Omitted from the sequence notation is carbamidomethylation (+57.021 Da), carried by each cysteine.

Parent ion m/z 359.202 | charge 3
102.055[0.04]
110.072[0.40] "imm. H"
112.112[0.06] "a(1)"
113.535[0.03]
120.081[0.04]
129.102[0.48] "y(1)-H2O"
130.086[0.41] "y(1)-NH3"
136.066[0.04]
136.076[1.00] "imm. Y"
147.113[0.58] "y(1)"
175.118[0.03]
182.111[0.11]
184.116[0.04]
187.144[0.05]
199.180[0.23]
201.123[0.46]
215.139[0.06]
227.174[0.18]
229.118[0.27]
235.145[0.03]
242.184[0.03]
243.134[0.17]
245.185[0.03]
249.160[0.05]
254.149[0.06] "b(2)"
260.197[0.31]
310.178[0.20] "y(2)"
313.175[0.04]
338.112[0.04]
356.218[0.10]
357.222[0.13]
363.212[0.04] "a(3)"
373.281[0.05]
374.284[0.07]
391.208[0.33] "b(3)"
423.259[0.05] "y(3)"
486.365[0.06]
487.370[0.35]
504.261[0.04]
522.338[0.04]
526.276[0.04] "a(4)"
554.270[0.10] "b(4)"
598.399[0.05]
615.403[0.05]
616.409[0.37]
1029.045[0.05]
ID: (+26.02)-LNHYVLYK
Estimated probability: 85%
Mods: an acetaldehyde adduct on the N-terminus | Calculated monoisotopic mass: 1074.5862 Da | Explained intensity: 51% | Species: Homo sapiens | Observed mass: 1074.584 Da | Order not fixed by the main ion series: L1-N2

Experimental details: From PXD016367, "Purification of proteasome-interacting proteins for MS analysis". Origin (species): Homo sapiens. Conditions of this sample: strain: HCT116; material: cells; genotype: PSMD6-EGFP-3xFLAG knock-in (homozygous); treatment: formaldehyde cross-linking 0.2%; extract: anti-FLAG pull-down, FLAG peptide elution. Protein cleavage by trypsin. Setup: Q Exactive, HCD.